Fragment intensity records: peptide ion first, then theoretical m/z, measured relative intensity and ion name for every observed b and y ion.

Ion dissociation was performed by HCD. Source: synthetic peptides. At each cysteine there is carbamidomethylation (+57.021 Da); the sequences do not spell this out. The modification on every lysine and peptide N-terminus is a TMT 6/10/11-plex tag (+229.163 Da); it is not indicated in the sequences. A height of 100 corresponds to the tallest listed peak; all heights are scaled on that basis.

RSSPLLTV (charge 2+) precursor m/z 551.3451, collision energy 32
118.0863 5 y1
219.1339 56 y2
329.1977 2 b4++
332.2180 3 y3
385.7397 43 b5++
442.2818 98 b6++
473.3033 2 b2
492.8056 100 b7++
560.3354 5 b3
629.3868 1 y6
770.4722 17 b5
883.5563 23 b6
984.6039 2 b7

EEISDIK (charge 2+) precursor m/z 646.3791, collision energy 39
359.2128 45 b1
376.2757 58 y1
488.2554 77 b2
489.3598 100 y2
601.3395 27 b3
604.3867 14 y3
688.3715 12 b4
691.4188 29 y4
803.3984 92 b5
916.4825 14 b6
933.5454 13 y6

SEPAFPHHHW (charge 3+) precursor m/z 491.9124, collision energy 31
205.0972 7 y1
308.6406 3 y4++
317.2022 4 b1
342.1561 20 y2
357.1670 15 y5++
430.7012 2 y6++
446.2448 54 b2
479.2150 20 y3
498.2610 9 b7++
543.2976 11 b3
566.7905 7 b8++
614.3347 100 b4
616.2739 11 y4
635.3199 10 b9++
713.3267 36 y5
761.4031 33 b5
858.4559 4 b6
860.3951 4 y6
995.5148 12 b7

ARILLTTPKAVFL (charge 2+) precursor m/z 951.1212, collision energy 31
279.1703 2 y2
301.2073 2 b1
457.3084 9 b2
570.3925 3 b3
683.4766 3 b4
726.9869 38 b9++
762.5055 66 b10++
796.5606 4 b5
801.0212 1 y12++
806.5338 1 y5
812.0397 100 b11++
885.5739 55 b12++
897.6083 3 b6
903.5865 20 y6
998.6560 7 b7
1004.6342 5 y7
1105.6819 5 y8
1218.7659 3 y9
1331.8500 3 y10
1444.9341 4 y11

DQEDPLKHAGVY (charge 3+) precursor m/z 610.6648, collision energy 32
182.0812 3 y1
281.1496 1 y2
345.1971 4 b1
452.2661 1 y6++
473.2557 4 b2
546.2671 8 y5
557.3345 49 y8++
602.2983 7 b3
614.8480 1 y9++
642.8636 63 b7++
711.3931 11 b8++
717.3253 100 b4
746.9116 3 b9++
775.4224 3 b10++
814.3781 1 b5
903.5250 4 y6
927.4621 3 b6
1113.6617 1 y8

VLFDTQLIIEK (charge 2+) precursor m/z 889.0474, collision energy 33
329.2386 100 b1
376.2757 67 y1
442.3227 60 b2
505.3183 47 y2
589.3911 20 b3
618.4024 47 y3
704.4180 60 b4
731.4865 27 y4
805.4657 13 b5
844.5705 13 y5
933.5243 20 b6
1046.6084 20 b7
1073.6768 20 y7
1159.6924 20 b8
1188.7037 7 y8
1272.7765 7 b9
1335.7721 13 y9
1448.8562 13 y10

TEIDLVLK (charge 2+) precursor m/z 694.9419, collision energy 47
331.2179 37 b1
376.2757 50 y1
460.2605 59 b2
489.3598 30 y2
573.3445 11 b3
588.4282 10 y3
688.3715 100 b4
701.5123 9 y4
801.4556 23 b5
816.5392 3 y5
900.5240 8 b6
929.6233 1 y6

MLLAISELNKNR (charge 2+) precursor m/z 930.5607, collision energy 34
175.1190 23 y1
289.1619 7 y2
361.2107 95 b1
474.2948 100 b2
545.3143 5 y7++
587.3788 97 b3
601.8564 5 y8++
637.3749 7 y9++
646.4198 7 y3
658.4160 89 b4
693.9169 6 y10++
750.4590 15 y11++
760.4627 13 y4
771.5000 47 b5
843.5049 18 b11++
858.5320 17 b6
873.5468 30 y5
987.5746 16 b7
1002.5894 11 y6
1089.6213 59 y7
1100.6587 5 b8
1202.7054 32 y8
1214.7017 3 b9
1273.7426 48 y9
1386.8267 33 y10
1499.9106 19 y11
1686.0024 7 b11

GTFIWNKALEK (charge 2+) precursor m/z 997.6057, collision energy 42
287.1917 26 b1
376.2757 49 y1
388.2393 70 b2
505.3183 19 y2
535.3077 100 b3
580.8738 3 y6++
618.4024 17 y3
648.3918 53 b4
653.3896 6 b7++
673.9135 2 y7++
688.9082 3 b8++
689.4395 21 y4
745.4502 2 b9++
834.4711 14 b5
948.5141 16 b6
1046.6974 5 y5
1160.7404 5 y6
1305.7720 10 b7
1346.8197 5 y7
1376.8091 4 b8
1489.8932 1 b9